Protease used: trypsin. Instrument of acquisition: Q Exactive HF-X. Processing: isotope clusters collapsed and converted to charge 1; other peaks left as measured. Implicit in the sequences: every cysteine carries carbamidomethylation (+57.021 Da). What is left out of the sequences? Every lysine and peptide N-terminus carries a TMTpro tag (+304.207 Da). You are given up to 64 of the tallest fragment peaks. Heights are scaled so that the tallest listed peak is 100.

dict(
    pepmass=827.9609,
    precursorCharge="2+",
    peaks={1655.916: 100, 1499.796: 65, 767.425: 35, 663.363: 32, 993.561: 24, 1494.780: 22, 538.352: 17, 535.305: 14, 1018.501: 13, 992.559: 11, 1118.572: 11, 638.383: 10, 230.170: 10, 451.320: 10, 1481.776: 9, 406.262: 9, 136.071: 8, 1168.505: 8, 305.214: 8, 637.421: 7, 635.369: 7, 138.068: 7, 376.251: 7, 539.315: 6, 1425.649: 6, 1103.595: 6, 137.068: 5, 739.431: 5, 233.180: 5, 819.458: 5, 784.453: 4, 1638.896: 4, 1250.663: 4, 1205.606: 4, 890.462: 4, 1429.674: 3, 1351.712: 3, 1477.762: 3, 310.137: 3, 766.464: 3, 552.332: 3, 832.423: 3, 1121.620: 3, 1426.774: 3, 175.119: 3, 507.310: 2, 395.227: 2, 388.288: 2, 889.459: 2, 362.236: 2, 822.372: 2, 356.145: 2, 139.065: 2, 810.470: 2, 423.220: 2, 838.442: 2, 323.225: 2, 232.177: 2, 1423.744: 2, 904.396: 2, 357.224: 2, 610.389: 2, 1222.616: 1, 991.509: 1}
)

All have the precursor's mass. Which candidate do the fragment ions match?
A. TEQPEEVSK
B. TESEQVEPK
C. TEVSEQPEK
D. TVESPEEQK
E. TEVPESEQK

TEQPEEVSK, choice A. The matched b and y ions number 10 for A, 3 for B, 3 for C, 2 for D and 3 for E.

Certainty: 99%
Labelled peaks: 305.214 is tag ion, 356.145 is internal-PEE, 406.262 is b1, 451.320 is y1, 507.310 is a2, 535.305 is b2, 538.352 is y2, 635.369 is a3, 637.421 is y3, 663.363 is b3, 766.464 is y4, 889.459 is b5, 992.559 is y6, 1018.501 is b6, 1103.595 is y7-NH3